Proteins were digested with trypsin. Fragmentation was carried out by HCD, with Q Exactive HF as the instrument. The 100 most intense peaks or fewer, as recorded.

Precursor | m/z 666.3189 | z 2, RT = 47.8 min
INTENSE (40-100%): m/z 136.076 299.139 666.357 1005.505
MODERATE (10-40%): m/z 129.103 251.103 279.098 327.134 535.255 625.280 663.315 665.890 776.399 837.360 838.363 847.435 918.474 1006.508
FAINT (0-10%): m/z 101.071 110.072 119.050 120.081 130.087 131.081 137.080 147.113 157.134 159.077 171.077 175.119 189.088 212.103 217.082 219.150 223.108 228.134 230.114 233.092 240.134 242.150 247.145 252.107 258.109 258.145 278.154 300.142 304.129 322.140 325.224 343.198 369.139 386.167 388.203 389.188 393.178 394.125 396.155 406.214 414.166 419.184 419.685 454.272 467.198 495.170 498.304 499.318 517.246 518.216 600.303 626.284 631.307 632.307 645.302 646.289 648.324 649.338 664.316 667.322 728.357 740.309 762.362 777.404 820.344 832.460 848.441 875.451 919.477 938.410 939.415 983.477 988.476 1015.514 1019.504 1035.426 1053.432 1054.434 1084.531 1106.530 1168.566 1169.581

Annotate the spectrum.
  147.113 y1
  278.154 y2
  406.214 y3
  535.255 y4
  663.315 y5
  776.399 y6
  847.435 y7
  918.474 y8
  1005.505 y9
  1168.566 y10
  327.134 b2
  414.166 b3
  129.103 y1-H2O
  130.087 y1-NH3
  388.203 y3-H2O
  389.188 y3-NH3
  517.246 y4-H2O
  645.302 y5-H2O
  646.289 y5-NH3
  988.476 y9-NH3
  396.155 b3-H2O
  467.198 b4-H2O
  299.139 a2
  386.167 a3
  131.081 int(SA-CO)
  159.077 int(SA)
  212.103 int(SAA-H2O)
  223.108 int(YS-CO)
  230.114 int(SAA)
  233.092 int(YS-H2O)
  242.150 int(IQ)
  251.103 int(YS)
  258.109 int(QE)
  304.129 int(YSA-H2O)
  322.140 int(YSA)
  343.198 int(SAAI)
  393.178 int(YSAA)
  101.071 imm. Q
  136.076 imm. Y
  137.080 imm. Y iso1
  252.107 int(YS) iso1
  300.142 a2 iso1
  664.316 y5 iso1
  777.404 y6 iso1
  848.441 y7 iso1
  919.477 y8 iso1
  1006.508 y9 iso1

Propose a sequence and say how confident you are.
YYSAAIQEQMK (prob. 99%)

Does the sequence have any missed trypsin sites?
Missed sites: 0.

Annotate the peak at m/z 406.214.
The peak at m/z 406.214 comes from y3, that is, the last 3 residues (QMK), charge 1+.